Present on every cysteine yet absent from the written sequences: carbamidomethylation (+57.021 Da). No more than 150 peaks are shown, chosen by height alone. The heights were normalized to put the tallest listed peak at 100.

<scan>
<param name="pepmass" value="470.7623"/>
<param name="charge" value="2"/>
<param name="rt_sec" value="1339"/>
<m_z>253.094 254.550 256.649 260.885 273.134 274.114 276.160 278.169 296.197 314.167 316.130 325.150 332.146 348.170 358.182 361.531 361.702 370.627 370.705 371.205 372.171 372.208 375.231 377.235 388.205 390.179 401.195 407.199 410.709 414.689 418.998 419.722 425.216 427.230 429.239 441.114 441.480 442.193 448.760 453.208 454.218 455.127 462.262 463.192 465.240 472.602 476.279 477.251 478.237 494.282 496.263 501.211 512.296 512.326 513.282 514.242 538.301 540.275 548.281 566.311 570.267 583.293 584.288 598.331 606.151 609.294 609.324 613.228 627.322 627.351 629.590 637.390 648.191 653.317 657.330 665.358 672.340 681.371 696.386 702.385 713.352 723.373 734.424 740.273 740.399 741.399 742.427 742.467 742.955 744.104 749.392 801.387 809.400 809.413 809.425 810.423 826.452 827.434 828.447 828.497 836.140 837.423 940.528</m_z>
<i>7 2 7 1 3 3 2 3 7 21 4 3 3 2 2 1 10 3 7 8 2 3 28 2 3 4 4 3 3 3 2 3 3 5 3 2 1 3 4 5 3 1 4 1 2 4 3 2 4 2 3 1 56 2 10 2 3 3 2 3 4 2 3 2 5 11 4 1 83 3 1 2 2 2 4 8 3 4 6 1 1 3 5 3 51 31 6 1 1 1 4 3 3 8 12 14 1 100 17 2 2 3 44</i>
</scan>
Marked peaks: 276.160 y2 +TR, 375.231 y3 +V, 512.296 y4 +H, 256.649 y4(2+), 627.322 y5 +D, 314.167 y5(2+), 740.399 y6 +L, 370.705 y6(2+), 827.434 y7 +S, 429.239 b4, 665.358 b6 +HV, 494.282 y4-H2O, 723.373 y6-NH3, 361.702 y6-H2O(2+), 809.425 y7-H2O, 810.423 y7-NH3, 296.197 b3-H2O, 548.281 b5-H2O, 253.094 int DH, 453.208 int SLDH, 741.399 y6 13C
Candidate: LSLDHVTR
Assignment confidence: 99%
Modifications: none | Mass error: -4.0 ppm | Share of listed intensity explained: 61% | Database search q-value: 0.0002 | Protein match: DoxX family protein (CCNA_03366, A0A0H3CC51) | Position in protein: 141-148 | Organism: Caulobacter vibrioides | Measured neutral mass: 939.510 Da | Stretches of unproven order: T7-R8

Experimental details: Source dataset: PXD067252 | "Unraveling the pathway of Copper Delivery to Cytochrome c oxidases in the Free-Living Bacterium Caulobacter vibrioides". Source species: Caulobacter vibrioides NA1000. Conditions of this sample: strain: NA1000; material: whole cells. Peptides were produced with trypsin as the protease. The experiment used timsTOF Pro as its mass spectrometer.